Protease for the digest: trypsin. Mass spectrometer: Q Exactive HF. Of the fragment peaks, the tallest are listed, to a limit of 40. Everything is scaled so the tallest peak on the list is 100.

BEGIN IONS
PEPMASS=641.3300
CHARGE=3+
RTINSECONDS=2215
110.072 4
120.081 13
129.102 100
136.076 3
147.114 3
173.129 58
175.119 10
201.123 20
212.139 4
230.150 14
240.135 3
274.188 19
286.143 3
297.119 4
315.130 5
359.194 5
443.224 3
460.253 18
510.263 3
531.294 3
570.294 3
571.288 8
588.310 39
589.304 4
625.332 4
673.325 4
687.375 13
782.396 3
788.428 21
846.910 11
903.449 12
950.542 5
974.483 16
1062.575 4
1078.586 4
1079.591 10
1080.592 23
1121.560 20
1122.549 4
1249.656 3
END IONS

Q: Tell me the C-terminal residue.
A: Arginine [R].

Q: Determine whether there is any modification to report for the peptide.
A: No reportable modification.

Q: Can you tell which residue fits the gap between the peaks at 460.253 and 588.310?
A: The peaks are 128.057 apart, matching glutamine (Q) with residue mass 128.059.

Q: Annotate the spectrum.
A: 175.119 -> y1+ +R; 274.188 -> y2+ +V; 460.253 -> y4+ +GE; 588.310 -> y5+ +Q; 687.375 -> y6+ +V; 788.428 -> y7+ +T; 903.449 -> y8+ +D; 974.483 -> y9+ +A; 1121.560 -> y10+ +F; 1249.656 -> y11+ +K; 625.332 -> y11++; 782.396 -> y14++ +NAE; 846.910 -> y15++ +E; 230.150 -> b2+ +TK; 359.194 -> b3+ +E; 510.263 -> b9++; 443.224 -> y4-NH3+; 570.294 -> y5-H2O+; 571.288 -> y5-NH3+; 286.143 -> y5-NH3++; 212.139 -> b2-H2O+; 173.129 -> internal TV-CO; 201.123 -> internal TV; 297.119 -> internal ENA-H2O; 315.130 -> internal ENA; 120.081 -> imm(F)

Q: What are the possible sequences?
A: TKENAEKFADTVQGEVR - fairly high